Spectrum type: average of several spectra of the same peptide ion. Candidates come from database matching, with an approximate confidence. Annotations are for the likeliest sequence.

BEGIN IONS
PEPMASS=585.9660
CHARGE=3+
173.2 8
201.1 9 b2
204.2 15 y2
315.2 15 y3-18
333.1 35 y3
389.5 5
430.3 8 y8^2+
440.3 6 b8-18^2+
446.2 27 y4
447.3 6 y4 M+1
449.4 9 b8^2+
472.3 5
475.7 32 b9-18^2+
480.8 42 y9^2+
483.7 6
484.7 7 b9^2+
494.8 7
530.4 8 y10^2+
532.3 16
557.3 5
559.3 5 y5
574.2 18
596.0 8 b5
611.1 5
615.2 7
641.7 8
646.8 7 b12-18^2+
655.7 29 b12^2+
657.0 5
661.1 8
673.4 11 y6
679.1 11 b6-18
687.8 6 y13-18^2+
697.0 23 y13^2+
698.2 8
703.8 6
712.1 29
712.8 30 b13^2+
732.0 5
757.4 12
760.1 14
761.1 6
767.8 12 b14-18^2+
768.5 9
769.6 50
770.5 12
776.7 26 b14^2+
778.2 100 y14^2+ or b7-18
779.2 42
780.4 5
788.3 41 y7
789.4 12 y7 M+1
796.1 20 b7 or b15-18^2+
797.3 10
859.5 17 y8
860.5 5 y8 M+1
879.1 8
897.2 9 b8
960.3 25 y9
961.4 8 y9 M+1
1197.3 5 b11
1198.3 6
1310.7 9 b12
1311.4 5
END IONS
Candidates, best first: {"SLYMTTVTADNILEGK": "99%"}
Share of listed intensity explained: 66%
Bond coverage: 12 of 15
From protein: Galactofuranose-binding protein YtfQ (ytfQ, P39325)

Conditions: The sample comes from Escherichia coli. Method used for fragmentation: CID. Fragment masses are of low resolution, good to about 0.5 m/z.